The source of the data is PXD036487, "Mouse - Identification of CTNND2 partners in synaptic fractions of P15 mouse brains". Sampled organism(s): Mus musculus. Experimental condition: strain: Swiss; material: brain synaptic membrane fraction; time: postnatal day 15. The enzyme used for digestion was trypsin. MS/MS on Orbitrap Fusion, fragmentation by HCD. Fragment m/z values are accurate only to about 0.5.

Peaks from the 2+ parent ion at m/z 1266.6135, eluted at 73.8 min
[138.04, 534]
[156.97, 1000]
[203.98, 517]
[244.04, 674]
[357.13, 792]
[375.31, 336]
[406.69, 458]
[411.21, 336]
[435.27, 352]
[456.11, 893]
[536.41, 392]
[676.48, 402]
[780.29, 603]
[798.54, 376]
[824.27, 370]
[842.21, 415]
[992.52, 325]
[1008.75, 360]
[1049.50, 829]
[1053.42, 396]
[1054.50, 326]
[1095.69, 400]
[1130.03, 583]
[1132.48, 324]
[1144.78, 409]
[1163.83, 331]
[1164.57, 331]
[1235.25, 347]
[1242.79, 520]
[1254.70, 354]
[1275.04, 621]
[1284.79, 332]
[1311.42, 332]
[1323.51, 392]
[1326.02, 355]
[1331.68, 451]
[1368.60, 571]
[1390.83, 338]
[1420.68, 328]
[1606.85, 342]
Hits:
1. DQLVTQLQWQENGPASSNTPYR (99%)
Chemical formula: C109H166N32O38; Monoisotopic mass: 2531.2041 Da; Intensity explained: 34%; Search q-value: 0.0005; Measured neutral mass: 2531.212 Da; Residues the ladder does not order: D1-Q2, T5-L7, Q10-N12, P14-A15, S16-N18, P20-R22
Fragment annotation:
[138.04, 534] [?]
[156.97, 1000] [?]
[203.98, 517] [?]
[244.04, 674] [b2]
[357.13, 792] [b3]
[375.31, 336] [?]
[406.69, 458] [?]
[411.21, 336] [?]
[435.27, 352] [y3]
[456.11, 893] [b4]
[536.41, 392] [y4]
[676.48, 402] [?]
[780.29, 603] [b7-H2O]
[798.54, 376] [b7]
[824.27, 370] [y7]
[842.21, 415] [?]
[992.52, 325] [y9]
[1008.75, 360] [?]
[1049.50, 829] [y10]
[1053.42, 396] [?]
[1054.50, 326] [?]
[1095.69, 400] [?]
[1130.03, 583] [?]
[1132.48, 324] [?]
[1144.78, 409] [?]
[1163.83, 331] [?]
[1164.57, 331] [?]
[1235.25, 347] [?]
[1242.79, 520] [?]
[1254.70, 354] [?]
[1275.04, 621] [?]
[1284.79, 332] [?]
[1311.42, 332] [?]
[1323.51, 392] [?]
[1326.02, 355] [?]
[1331.68, 451] [?]
[1368.60, 571] [?]
[1390.83, 338] [?]
[1420.68, 328] [y13]
[1606.85, 342] [y14]